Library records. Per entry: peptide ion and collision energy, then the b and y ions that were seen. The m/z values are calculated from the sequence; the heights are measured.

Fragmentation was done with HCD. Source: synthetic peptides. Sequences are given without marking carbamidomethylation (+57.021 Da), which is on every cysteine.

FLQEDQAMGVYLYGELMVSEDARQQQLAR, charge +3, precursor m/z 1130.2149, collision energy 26
175.1190 30 y1
261.1598 163 b2
389.2183 188 b3
518.2609 77 b4
633.2878 67 b5
651.3315 61 y11(2+)
832.3835 68 b7
915.9600 78 y16(2+)
997.4916 191 y17(2+)
1054.0337 159 y18(2+)
1135.5653 546 y19(2+)
1185.0995 162 y20(2+)
1213.6102 999 y21(2+)
1214.6237 706 y10
1279.1305 554 y22(2+)
1314.6490 310 y23(2+)
1378.6783 163 y24(2+)
1436.1918 124 y25(2+)
1500.7131 188 y26(2+)

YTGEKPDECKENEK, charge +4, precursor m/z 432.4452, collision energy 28
147.1128 76 y1
265.1183 102 b2
324.1716 19 y5(2+)
383.5011 29 y9(3+)
390.1983 49 y3
404.1869 202 y6(2+)
426.1995 59 y10(3+)
468.7082 114 y7(2+)
469.2137 81 y11(3+)
488.2208 837 y12(3+)
519.2409 113 y4
521.9034 999 y13(3+)
526.2217 47 y8(2+)
574.7480 594 y9(2+)
638.7955 204 y10(2+)
647.3359 59 y5
703.3168 72 y11(2+)
731.8276 112 y12(2+)
807.3665 25 y6
1051.4360 22 y8
1148.4888 37 y9

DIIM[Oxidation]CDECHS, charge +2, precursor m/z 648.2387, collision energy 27
229.1183 556 b2
243.1088 76 y2
342.2024 214 b3
403.1394 102 y3
477.6411 319 y7(2+)
489.2378 95 b4
532.1820 93 y4
534.1832 844 y8(2+)
590.7252 24 y9(2+)
595.7174 21 b9(2+)
647.2090 172 y5
649.2684 10 b5
764.2953 10 b6
807.2396 732 y6
954.2750 999 y7
1067.3591 444 y8
1190.4275 22 b9

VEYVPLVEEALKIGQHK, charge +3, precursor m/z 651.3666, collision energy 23
147.1128 13 y1
229.1183 416 b2
284.1717 4 y2
392.1816 233 b3
469.2518 11 y4
491.2500 138 b4
582.3358 6 y5
626.3564 6 y11(2+)
682.8984 14 y12(2+)
701.3868 4 b6
731.4248 958 y13(2+)
780.9590 188 y14(2+)
862.4907 999 y15(2+)
927.0120 117 y16(2+)

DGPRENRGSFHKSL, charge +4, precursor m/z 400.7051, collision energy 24
110.0706 121 immonium H
132.1019 63 y1
173.0557 58 b2
219.1339 65 y2
242.6475 162 y4(2+)
316.1818 15 y5(2+)
323.8214 16 b9(3+)
347.2289 218 y3
349.1894 955 y9(3+)
388.2085 39 y7(2+)
392.2036 333 y10(3+)
413.2017 23 b7(2+)
418.5305 159 b11(3+)
426.2096 19 b4
461.2289 999 b12(3+)
476.5883 536 y12(3+)
485.2285 293 b9(2+)
490.2395 620 b13(3+)
495.5954 313 y13(3+)
555.2521 273 b5
558.7627 317 b10(2+)
627.2921 154 b11(2+)

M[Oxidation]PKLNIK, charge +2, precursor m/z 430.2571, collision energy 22
147.1128 999 y1
245.0954 199 b2
260.1969 164 y2
487.3239 411 y4
600.3174 170 b5
615.4188 611 y5
712.4716 317 y6
713.4014 486 b6

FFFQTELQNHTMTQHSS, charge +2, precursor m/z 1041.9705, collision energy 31
295.1441 999 b2
330.1408 574 y3
442.2125 201 b3
458.1994 46 y4
559.2471 201 y5
570.2711 104 b4
642.2935 32 y11(2+)
671.3188 98 b5
690.2875 152 y6
706.8148 37 y12(2+)
757.3386 67 y13(2+)
791.3352 240 y7
800.3614 81 b6
813.3745 60 b13(2+)
821.3679 49 y14(2+)
877.4037 68 b14(2+)
894.9021 193 y15(2+)
913.4454 38 b7
928.3942 279 y8
945.9332 37 b15(2+)
968.4363 42 y16(2+)
989.4492 45 b16(2+)
1041.5040 27 b8
1042.4370 507 y9
1170.4956 125 y10
1283.5797 229 y11
1292.6058 45 b10
1393.6536 73 b11
1412.6223 166 y12
1513.6699 272 y13
1524.6940 53 b12
1625.7417 78 b13
1641.7285 33 y14
1753.8003 74 b14

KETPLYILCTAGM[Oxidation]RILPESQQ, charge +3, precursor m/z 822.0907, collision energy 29
147.0764 999 y1
258.1448 59 b2
275.1350 67 y2
359.1925 132 b3
362.1670 84 y3
569.3293 51 b5
588.2624 591 y5
701.3464 40 y6
732.3926 138 b6
825.9207 110 b14(2+)
845.4767 128 b7
882.4628 170 b15(2+)
939.0048 502 b16(2+)
958.5608 56 b8
1052.0525 139 b18(2+)
1095.5685 61 b19(2+)
1159.5978 102 b20(2+)

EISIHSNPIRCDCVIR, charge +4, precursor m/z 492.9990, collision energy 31
175.1190 195 y1
243.1339 39 b2
288.2030 201 y2
387.2714 104 y3
396.8707 168 y9(3+)
443.2500 27 b4
489.7340 230 y7(2+)
509.5820 999 y12(3+)
546.2761 182 y8(2+)
547.2767 228 y13(3+)
576.2874 644 y14(3+)
594.8024 622 y9(2+)
613.9821 35 y15(3+)
651.8239 218 y10(2+)
667.3409 31 b6
695.3399 721 y11(2+)
711.8433 38 b12(2+)
763.8694 523 y12(2+)
820.4114 36 y13(2+)
822.3597 27 y6

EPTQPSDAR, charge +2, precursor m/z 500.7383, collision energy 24
175.1190 12 y1
227.1026 4 b2
246.1561 121 y2
273.1375 13 y5(2+)
337.1668 16 y6(2+)
361.1830 17 y3
387.6907 46 y7(2+)
436.2170 27 y8(2+)
448.2150 33 y4
456.2089 22 b4
545.2678 999 y5
673.3264 30 y6
755.3206 25 b7
774.3741 52 y7